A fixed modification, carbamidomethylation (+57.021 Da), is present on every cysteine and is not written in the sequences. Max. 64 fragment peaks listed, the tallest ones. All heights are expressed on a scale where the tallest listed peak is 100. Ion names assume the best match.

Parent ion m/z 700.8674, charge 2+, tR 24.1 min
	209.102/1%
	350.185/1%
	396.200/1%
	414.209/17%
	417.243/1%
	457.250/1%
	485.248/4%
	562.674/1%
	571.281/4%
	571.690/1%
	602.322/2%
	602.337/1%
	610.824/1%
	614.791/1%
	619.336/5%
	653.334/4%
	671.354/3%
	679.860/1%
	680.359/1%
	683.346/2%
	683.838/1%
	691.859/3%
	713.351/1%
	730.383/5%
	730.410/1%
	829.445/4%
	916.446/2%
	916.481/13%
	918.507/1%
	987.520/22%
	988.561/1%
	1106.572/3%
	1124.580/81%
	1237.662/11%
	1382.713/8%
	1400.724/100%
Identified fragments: 209.102 [int HA], 396.200 [b3-18], 414.209 [b3], 417.243 [y3], 485.248 [b4], 602.322 [y5], 610.824 [y11-17^2], 619.336 [y11^2], 653.334 [b6-18], 671.354 [b6], 691.859 [precursor-18^2], 713.351 [y6-17], 730.383 [y6], 829.445 [y7], 916.481 [y8], 987.520 [y9], 1106.572 [y10-18], 1124.580 [y10], 1237.662 [y11], 1400.724 [precursor]
Potential peptides: {"YIHASVQNALER": "very high, 99%"}
Modifications: none
Theoretical neutral mass: 1399.7208 Da
Precursor mass error: -0.4 ppm
Backbone bonds with an ion: 8 of 11
Taxon: Caulobacter vibrioides
Peptide ends: one end was not made by the enzyme
Residues whose order the peaks leave open: N8-A9, L10-R12

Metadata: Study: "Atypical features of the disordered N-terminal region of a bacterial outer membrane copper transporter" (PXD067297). Organism(s): Caulobacter vibrioides NA1000. Sample conditions: strain: NA1000; medium: PYE. Proteolysis was carried out with trypsin. Measured on timsTOF Pro.